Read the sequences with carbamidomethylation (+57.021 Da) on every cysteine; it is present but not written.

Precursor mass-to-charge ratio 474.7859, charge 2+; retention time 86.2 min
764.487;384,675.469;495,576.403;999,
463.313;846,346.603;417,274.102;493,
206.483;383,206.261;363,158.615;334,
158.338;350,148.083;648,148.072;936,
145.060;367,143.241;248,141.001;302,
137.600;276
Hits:
- SGEVLVNVK(+4) [0.99]
Modified residues: a SILAC label on K9 | Elemental formula: C41H69[2H]4N11O14 | Precursor mass error: -1.8 ppm | Matched intensity: 41% | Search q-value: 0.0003 | Protein: Eukaryotic translation initiation factor 3 subunit I (EIF3I, Q13347) | Position in protein: 177-185 | Order not shown by the fragments: S1-G2, V6-K9
Peak identities: y5 576.403; y4 463.313; y6 675.469; b3 274.102; b2 145.060

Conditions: The sample derives from Homo sapiens. Sample details: strain: HEK293T; material: cells; extract: FLAG pull-down of PP7-tagged RNA. Proteolytic enzyme: trypsin. Tandem mass spectra were obtained on Orbitrap Fusion by means of HCD fragmentation.